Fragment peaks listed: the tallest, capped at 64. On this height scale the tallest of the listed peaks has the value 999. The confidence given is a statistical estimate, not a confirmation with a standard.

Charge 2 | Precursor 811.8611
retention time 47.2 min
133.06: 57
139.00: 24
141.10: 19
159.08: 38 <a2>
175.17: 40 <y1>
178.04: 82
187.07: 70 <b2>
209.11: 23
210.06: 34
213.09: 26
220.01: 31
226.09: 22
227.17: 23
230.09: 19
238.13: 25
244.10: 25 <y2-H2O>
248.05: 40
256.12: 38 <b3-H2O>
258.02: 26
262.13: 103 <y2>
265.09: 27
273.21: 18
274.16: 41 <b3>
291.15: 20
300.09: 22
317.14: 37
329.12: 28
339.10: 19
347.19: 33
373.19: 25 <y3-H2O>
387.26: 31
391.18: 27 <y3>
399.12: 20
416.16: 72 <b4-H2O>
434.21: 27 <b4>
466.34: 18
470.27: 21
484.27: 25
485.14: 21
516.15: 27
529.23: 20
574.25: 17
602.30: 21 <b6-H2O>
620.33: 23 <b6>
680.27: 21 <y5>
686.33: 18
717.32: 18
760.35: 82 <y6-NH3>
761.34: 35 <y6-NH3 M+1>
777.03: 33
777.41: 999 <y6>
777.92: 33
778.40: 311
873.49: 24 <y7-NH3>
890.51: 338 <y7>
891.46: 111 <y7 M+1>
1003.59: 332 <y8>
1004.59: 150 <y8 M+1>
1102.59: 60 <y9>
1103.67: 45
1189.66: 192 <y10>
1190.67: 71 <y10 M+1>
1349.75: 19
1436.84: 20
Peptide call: GESC[+57.0215]SVLLPC[+57.0215]EESR
Assignment confidence: 0.99
Theoretical neutral mass: 1621.7076 Da
Precursor mass error: +0.0 ppm
Explained intensity: 69%
Measured neutral mass: 1621.708 Da
Residues the ladder does not order: G1-E2, C10-E11

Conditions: The digestion used trypsin. Fragmentation technique: HCD. Low-resolution MS/MS; allow 0.5 m/z on fragment masses.